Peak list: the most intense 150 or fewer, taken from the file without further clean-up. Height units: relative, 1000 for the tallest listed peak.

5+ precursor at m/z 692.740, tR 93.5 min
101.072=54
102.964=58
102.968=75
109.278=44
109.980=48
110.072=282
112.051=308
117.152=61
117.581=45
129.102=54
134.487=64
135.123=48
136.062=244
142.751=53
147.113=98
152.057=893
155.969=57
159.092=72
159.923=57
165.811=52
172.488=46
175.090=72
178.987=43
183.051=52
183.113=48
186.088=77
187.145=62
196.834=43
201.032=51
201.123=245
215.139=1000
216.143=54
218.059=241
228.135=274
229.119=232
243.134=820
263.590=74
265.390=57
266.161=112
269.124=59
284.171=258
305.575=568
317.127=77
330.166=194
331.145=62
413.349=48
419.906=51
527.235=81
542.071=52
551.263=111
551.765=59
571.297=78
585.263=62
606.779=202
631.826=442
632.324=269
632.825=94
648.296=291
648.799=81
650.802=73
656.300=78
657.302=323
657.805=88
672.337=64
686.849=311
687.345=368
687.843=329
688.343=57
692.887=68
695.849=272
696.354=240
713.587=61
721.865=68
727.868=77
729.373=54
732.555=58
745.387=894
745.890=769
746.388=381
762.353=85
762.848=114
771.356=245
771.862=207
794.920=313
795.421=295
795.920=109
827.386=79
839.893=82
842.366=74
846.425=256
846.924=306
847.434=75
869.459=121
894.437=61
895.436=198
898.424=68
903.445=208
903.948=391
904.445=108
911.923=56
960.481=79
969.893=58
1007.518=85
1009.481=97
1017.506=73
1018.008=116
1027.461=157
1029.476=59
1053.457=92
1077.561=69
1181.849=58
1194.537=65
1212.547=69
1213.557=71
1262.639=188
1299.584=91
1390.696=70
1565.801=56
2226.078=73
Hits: {"IESSSSHVAEGQTLDLNCVVQGQAHAQVTWHK": 0.99}
Mods: none; Calculated mass: 3458.6637 Da; Organism: Mus musculus; Neutral mass: 3458.664 Da; Residues the ladder does not order: I1-E2, S4-V8, G11-Q12, G22-Q23, A24-H25, A26-V28, T29-W30
Peak identities: 147.11 y1 | 284.17 y2 | 571.30 y4 | 869.46 y7 | 1077.56 y9 | 1262.64 y11 | 631.83 y11 2+ | 1390.70 y12 | 695.85 y12 2+ | 745.39 y13 2+ | 794.92 y14 2+ | 846.43 y15 2+ | 903.45 y16 2+ | 1017.51 y18 2+ | 243.13 b2 | 330.17 b3 | 827.39 b8 | 898.42 b9 | 1027.46 b10 | 1212.55 b12 | 606.78 b12 2+ | 657.30 b13 2+ | 771.36 b15 2+ | 129.10 y1-H2O | 266.16 y2-H2O | 686.85 y12-H2O 2+ | 687.35 y12-NH3 2+ | 894.44 y16-H2O 2+ | 1194.54 b12-H2O | 648.30 b13-H2O 2+ | 762.35 b15-H2O 2+ | 762.85 b15-NH3 2+ | 215.14 a2 | 183.11 int. VT-H2O | 186.09 int. GQ | 201.12 int. VT | 218.06 int. NC | 228.14 int. LN | 229.12 int. LD | 317.13 int. NCV | 331.15 int. LNC | 101.07 imm Q | 110.07 imm H | 159.09 imm W | 216.14 a2 isotope | 632.32 y11 2+ isotope | 632.83 y11 2+ 2nd isotope | 648.80 b13-H2O 2+ isotope | 657.81 b13 2+ isotope | 687.84 y12-NH3 2+ isotope | 688.34 y12-NH3 2+ 2nd isotope | 696.35 y12 2+ isotope | 745.89 y13 2+ isotope | 746.39 y13 2+ 2nd isotope | 771.86 b15 2+ isotope | 795.42 y14 2+ isotope | 795.92 y14 2+ 2nd isotope | 846.92 y15 2+ isotope | 903.95 y16 2+ isotope | 904.45 y16 2+ 2nd isotope | 1018.01 y18 2+ isotope | 1213.56 b12 isotope

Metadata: Taxonomy: Mus musculus. Digestion of the proteins employed trypsin. Fragmentation | HCD.